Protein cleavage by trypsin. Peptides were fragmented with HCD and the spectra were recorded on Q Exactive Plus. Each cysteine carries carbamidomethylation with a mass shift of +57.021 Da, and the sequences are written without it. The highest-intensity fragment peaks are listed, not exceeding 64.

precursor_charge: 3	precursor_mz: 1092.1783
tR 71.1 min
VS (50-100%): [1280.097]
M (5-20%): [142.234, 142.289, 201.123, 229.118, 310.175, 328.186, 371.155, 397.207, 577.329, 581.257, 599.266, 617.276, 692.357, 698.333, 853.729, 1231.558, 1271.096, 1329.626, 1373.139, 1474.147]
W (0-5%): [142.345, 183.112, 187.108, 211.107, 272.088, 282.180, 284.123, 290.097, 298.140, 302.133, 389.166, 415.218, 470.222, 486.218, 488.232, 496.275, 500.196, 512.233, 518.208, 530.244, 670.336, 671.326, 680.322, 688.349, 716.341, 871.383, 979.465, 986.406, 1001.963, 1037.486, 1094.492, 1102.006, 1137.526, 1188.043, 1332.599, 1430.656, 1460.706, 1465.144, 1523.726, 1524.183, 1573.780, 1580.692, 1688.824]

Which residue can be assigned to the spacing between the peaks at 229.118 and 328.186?
Observed 99.068, residue mass 99.068, matched to valine (V).

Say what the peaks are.
y5 (577.33), y6 (692.36), y9 (979.47), y10 (1094.49), y11 (1231.56), y12 (1332.60), y13 (1460.71), y14 (1573.78), y18^2 (1001.96), y19^2 (1037.49), y20^2 (1102.01), y21^2 (1137.53), y22^2 (1188.04), y24^2 (1280.10), y25^2 (1329.63), y26^2 (1373.14), y27^2 (1430.66), b2 (229.12), b3 (328.19), b4 (415.22), b5 (530.24), b6 (617.28), b7 (716.34), y24-H2O^2 (1271.10), b2-H2O (211.11), b3-H2O (310.18), b4-H2O (397.21), b5-H2O (512.23), b6-H2O (599.27), b7-H2O (698.33), a2 (201.12), a7 (688.35), int. VS (187.11), int. SDS-H2O (272.09), int. VSD-H2O (284.12), int. SDS (290.10), int. VSD (302.13), int. VSDS (389.17), int. PSTAE (486.22)

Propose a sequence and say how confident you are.
- EVVSDSVPSTAEAAQDDIKTHDTADDTTLSR (confident)